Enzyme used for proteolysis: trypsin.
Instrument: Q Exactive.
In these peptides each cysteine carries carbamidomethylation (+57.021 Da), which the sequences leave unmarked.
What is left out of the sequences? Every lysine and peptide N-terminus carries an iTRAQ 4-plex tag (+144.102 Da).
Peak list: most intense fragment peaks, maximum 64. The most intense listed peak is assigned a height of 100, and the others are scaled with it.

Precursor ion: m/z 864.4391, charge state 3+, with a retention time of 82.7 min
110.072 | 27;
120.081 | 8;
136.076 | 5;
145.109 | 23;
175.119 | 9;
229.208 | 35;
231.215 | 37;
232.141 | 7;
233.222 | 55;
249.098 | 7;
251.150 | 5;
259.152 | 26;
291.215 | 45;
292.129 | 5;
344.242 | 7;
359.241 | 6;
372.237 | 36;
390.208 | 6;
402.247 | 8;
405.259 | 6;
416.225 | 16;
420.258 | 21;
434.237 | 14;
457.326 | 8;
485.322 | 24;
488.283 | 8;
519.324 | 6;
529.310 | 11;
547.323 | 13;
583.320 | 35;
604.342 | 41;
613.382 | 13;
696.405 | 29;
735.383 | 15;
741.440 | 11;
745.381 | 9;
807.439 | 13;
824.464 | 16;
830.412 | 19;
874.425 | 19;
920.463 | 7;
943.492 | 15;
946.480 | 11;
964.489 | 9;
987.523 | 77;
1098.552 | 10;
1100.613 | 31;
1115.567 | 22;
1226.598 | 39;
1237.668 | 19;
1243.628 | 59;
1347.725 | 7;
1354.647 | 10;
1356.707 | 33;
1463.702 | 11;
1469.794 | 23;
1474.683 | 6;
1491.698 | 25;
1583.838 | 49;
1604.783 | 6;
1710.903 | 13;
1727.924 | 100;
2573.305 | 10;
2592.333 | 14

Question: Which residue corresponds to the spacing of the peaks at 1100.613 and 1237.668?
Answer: Between the peaks lies a gap of 137.055, matching histidine (H), for which the residue mass is 137.059.

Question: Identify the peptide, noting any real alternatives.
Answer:
  STTLGMQTFDQHLYQLYEK (99%)

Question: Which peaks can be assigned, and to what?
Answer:
291.215	y1
420.258	y2
583.320	y3
696.405	y4
824.464	y5
987.523	y6
1100.613	y7
1237.668	y8
232.141	b1
434.237	b3
547.323	b4
604.342	b5
735.383	b6
964.489	b8
1354.647	b11
1491.698	b12
1604.783	b13
402.247	y2-H2O
807.439	y5-NH3
1347.725	y9-H2O
920.463	y13-NH3^2+
416.225	b3-H2O
529.310	b4-H2O
946.480	b8-H2O
1474.683	b12-NH3
519.324	a4
1463.702	a12
251.150	internal HL
292.129	internal YQ
110.072	imm(H)
120.081	imm(F)
136.076	imm(Y)
145.109	intact tag
Looks chimeric with: NLIQQLEQEEIAR [z=2] - y1 175.119, y3 359.241, b2 372.237, b3 485.322, y4 488.283, b4 613.382, b5 741.440, y6 745.381, y7 874.425, y9 1115.567, y10 1243.628, y11 1356.707, y12 1469.794